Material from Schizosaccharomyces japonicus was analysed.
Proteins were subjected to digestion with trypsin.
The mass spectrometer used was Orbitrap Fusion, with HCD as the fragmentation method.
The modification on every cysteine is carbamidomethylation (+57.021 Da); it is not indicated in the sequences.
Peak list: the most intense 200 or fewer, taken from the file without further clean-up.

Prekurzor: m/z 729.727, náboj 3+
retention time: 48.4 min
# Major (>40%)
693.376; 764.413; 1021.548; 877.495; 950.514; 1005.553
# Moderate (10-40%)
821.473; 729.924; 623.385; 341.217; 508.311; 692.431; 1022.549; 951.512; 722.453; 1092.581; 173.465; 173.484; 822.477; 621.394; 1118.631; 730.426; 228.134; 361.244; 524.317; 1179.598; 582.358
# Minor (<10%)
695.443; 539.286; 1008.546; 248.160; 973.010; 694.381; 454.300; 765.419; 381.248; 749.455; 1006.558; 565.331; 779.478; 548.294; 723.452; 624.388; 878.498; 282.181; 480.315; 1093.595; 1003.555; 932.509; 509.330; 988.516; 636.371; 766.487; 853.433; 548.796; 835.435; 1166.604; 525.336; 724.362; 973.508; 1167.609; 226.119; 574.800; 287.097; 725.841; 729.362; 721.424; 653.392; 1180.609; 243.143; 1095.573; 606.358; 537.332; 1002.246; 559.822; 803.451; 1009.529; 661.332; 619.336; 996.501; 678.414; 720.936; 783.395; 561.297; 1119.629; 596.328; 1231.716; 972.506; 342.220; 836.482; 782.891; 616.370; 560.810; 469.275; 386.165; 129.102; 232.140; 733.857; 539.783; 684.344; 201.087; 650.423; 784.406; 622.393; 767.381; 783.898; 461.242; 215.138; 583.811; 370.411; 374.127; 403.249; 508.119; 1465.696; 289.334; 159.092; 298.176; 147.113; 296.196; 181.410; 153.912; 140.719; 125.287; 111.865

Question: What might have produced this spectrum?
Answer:
1. NKPLAVVGGGDSAAEEALFLTK (99%)

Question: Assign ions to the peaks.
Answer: 129.102 y1-H2O, 147.113 y1, 201.087 int. AE, 215.138 int. LT, 226.119 b2-NH3, 243.143 b2, 248.160 y2, 282.181 int. PLA, 287.097 int. GGGD, 361.244 y3, 381.248 int. PLAV, 480.315 int. PLAVV, 508.311 y4, 524.317 b5, 539.286 b12-H2O 2+, 539.783 b12-H2O 2+ M+1, 548.294 b12 2+, 548.796 b12 2+ M+1, 574.800 b13-H2O 2+, 583.811 b13 2+, 606.358 b6-NH3, 619.336 b14 2+, 621.394 y5, 622.393 y5 M+1, 623.385 b6, 624.388 b6 M+1, 692.431 y6, 722.453 b7, 723.452 b7 M+1, 724.362 y15-H2O 2+, 779.478 b8, 782.891 y16 2+, 783.395 y16 2+ M+1, 783.898 y16 2+ M+2, 784.406 y16 2+ M+3, 803.451 y7-H2O, 821.473 y7, 822.477 y7 M+1, 836.482 b9, 932.509 y8-H2O, 950.514 y8, 951.512 y8 M+1, 973.010 y20 2+, 973.508 y20 2+ M+1, 1003.555 y9-H2O, 1008.546 b11, 1021.548 y9, 1022.549 y9 M+1, 1092.581 y10, 1095.573 b12, 1166.604 b13, 1167.609 b13 M+1, 1465.696 y15
Probably mixed in: LNLLQLAPGGHLGR (2+), giving 228.134 b2, 232.140 y2, 341.217 b3, 454.300 b4, 582.358 b5, 596.328 y6, 693.376 y7, 695.443 b6, 764.413 y8, 877.495 y9, 1005.553 y10, 1118.631 y11, 1231.716 y12